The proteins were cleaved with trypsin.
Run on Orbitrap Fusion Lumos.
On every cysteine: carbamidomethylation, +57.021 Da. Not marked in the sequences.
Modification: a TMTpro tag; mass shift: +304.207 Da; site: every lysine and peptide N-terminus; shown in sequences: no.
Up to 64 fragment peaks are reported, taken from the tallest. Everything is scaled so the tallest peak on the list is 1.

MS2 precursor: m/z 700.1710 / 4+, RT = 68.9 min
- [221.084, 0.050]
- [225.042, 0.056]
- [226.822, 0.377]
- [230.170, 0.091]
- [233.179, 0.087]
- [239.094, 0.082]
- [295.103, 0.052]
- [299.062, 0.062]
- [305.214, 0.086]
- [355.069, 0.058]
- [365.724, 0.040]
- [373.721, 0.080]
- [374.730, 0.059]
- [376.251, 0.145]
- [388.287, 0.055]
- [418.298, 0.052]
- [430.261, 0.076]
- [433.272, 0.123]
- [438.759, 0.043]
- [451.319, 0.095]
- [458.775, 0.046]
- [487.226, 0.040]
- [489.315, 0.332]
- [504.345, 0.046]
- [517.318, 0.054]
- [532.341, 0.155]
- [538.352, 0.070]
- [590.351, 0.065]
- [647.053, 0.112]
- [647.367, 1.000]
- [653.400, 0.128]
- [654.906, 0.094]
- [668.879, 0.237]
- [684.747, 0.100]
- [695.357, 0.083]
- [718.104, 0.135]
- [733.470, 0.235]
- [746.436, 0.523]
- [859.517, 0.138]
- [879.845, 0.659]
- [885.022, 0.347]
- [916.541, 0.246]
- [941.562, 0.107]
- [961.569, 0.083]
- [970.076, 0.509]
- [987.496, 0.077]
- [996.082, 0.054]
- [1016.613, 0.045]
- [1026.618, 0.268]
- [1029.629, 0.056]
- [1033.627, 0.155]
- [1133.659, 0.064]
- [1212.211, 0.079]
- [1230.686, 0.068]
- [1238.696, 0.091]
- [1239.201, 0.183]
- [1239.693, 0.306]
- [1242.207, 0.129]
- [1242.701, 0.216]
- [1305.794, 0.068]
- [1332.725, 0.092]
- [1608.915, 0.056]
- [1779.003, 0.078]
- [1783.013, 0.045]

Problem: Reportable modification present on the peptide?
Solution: No, none.

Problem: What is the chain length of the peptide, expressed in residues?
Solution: 18 residues long.

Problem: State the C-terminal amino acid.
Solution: R = arginine.

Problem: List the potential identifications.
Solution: AGVDVLGISTDKPEKLSR
Probability correct: 99%
Other possibilities: none

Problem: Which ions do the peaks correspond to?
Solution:
- 1033.63: y6
- 517.32: y6²⁺
- 733.47: y7²⁺ +K
- 489.32: y7³⁺
- 885.02: y10²⁺ +STD
- 590.35: y10³⁺
- 941.56: y11²⁺ +I
- 970.08: y12²⁺ +G
- 647.05: y12³⁺
- 1026.62: y13²⁺ +L
- 684.75: y13³⁺
- 1133.66: y15²⁺ +DV
- 376.25: b1 +A
- 433.27: b2 +G
- 532.34: b3 +V
- 647.37: b4 +D
- 746.44: b5 +V
- 859.52: b6 +L
- 916.54: b7 +G
- 1029.63: b8 +I
- 1332.73: b11 +STD
- 1212.21: b15²⁺
- 1016.61: y6-NH3
- 961.57: y12-NH3²⁺
- 504.35: a3
- 305.21: tag ion

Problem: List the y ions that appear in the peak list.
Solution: y6, y7, y10, y11, y12, y13 and y15.

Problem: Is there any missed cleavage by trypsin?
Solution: Yes, 1: after K15.

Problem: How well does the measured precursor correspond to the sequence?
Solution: By calculation the m/z is 700.1705, which means an error of +0.6 ppm.